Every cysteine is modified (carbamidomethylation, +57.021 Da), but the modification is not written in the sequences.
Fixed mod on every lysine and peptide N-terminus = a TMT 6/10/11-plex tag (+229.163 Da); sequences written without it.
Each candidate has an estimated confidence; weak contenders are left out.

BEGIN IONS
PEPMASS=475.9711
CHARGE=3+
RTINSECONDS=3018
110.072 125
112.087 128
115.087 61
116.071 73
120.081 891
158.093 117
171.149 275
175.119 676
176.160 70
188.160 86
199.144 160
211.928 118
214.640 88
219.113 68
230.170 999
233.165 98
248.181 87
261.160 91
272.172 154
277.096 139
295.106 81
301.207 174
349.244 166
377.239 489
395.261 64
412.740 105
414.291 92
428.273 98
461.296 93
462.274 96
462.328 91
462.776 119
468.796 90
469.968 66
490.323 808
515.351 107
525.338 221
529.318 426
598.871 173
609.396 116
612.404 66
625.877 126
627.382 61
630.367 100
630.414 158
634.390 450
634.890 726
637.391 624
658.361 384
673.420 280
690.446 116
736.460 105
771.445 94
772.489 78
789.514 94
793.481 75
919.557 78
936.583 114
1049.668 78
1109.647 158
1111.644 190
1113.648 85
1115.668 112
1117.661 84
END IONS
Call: FLFVGTKR (secure, 99%)
Modified residues: only the fixed ones
Chemical formula: C63[13C]8H114N14[15N]2O14
Calculated mass: 1424.8910 Da
Precursor error: +0.4 ppm
Intensity explained: 54%
Cleavages seen: 6 of 7
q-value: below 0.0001
Stretches of unproven order: T6-K7
Fragment ions: 112.087 -> immonium R-NH3 | 120.081 -> immonium F | 158.093 -> y1-NH3 | 175.119 -> y1 | 230.170 -> cleaved tag | 233.165 -> internal-LF-CO | 261.160 -> internal-LF | 349.244 -> a1 | 377.239 -> b1 | 395.261 -> y5^2 | 462.328 -> a2 | 468.796 -> y6^2 | 469.968 -> prec-H2O^3 | 490.323 -> b2 | 515.351 -> y2-NH3 | 525.338 -> y7^2 | 609.396 -> a3 | 637.391 -> b3 | 673.420 -> y4-NH3 | 690.446 -> y4 | 736.460 -> b4 | 772.489 -> y5-NH3 | 789.514 -> y5 | 793.481 -> b5 | 919.557 -> y6-NH3 | 936.583 -> y6 | 1049.668 -> y7

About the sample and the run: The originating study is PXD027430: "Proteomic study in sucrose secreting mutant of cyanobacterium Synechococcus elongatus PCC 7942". Species: Synechococcus elongatus PCC 7942 = FACHB-805. The sample: strain: PCC 7942. Cleavage enzyme: trypsin. Run on Q Exactive HF.